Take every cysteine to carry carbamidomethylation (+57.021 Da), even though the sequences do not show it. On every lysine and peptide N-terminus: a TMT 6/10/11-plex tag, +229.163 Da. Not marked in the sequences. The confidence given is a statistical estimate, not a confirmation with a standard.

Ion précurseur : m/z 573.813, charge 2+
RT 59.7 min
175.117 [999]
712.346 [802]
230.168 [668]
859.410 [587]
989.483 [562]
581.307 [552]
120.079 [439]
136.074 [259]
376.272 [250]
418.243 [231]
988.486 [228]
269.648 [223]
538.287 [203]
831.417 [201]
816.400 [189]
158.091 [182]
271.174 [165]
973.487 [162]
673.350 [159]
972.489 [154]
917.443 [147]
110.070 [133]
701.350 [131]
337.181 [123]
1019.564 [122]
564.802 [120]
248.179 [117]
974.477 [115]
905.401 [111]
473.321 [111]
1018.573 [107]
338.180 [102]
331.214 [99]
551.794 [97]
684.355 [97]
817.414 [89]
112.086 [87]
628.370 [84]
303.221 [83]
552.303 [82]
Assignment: TSYMFLR (prob. 0.98)
Molecular formula: C50[13C]4H84N11[15N]O13S
Calculated monoisotopic mass: 1145.6106 Da
Matched intensity: 65%
Backbone bonds with an ion: 6 of 6
Observed mass: 1145.611 Da
Residues whose order the peaks leave open: none
Matched peaks:
112.086,Imm-R-NH3
120.079,Imm-F
136.074,Imm-Y
158.091,y_1-NH3
175.117,y_1
230.168,tag ion
271.174,y_2-NH3
303.221,a_1
331.214,b_1
418.243,b_2
564.802,precursor-H2O 2+
581.307,b_3
684.355,a_4
712.346,b_4
816.400,y_6
831.417,a_5
859.410,b_5
972.489,b_6
973.487,b_6 iso1

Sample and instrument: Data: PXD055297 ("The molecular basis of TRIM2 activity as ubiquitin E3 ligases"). The study's record names Homo sapiens and Mus musculus. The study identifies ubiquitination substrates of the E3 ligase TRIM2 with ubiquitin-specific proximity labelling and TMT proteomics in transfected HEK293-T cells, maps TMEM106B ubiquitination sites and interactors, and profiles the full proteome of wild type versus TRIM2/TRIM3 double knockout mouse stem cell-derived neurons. Experimental condition: method: TMT isobaric labelling, high pH reversed-phase fractionation, nanoLC-MS/MS DDA; fraction: fraction 3. Cleavage enzyme: trypsin. Fragmented by HCD.